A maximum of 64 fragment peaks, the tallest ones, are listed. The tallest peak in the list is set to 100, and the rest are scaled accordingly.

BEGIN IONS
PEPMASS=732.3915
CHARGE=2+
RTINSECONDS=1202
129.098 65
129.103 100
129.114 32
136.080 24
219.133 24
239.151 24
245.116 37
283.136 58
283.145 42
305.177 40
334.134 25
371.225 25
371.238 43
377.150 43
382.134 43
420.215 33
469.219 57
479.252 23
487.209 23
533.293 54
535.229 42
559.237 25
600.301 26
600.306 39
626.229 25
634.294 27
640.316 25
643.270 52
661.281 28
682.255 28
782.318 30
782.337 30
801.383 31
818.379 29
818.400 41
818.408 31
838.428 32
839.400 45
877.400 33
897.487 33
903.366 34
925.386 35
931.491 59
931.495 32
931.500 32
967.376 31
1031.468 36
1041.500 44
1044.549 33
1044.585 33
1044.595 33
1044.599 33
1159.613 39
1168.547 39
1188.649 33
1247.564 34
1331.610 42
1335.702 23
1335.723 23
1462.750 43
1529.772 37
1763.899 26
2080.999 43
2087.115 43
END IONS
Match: KENDFALIIDGKT, probability 0.99
Calculated monoisotopic mass: 1462.7668 Da | Intensity explained: 25% | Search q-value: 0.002 | Species: Homo sapiens | Measured neutral mass: 1462.768 Da | Residues whose order the peaks leave open: E2-D4, A6-L7, G11-T13
Identified fragments:
305.177 → y3
371.225 → y7-H2O^2
377.150 → int(NDF)
420.215 → y4
469.219 → b4-H2O
487.209 → b4
533.293 → y5
600.301 → b11-NH3^2
634.294 → b5
801.383 → b7-NH3
818.408 → b7
931.491 → b8
1044.585 → b9
1159.613 → b10
1188.649 → y11-H2O
1335.702 → y12

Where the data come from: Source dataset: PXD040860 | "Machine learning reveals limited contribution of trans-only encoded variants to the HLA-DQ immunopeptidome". Sample origin: Homo sapiens. Take into account that no protease digestion was applied to these peptides. Acquisition instrument: TripleTOF 5600.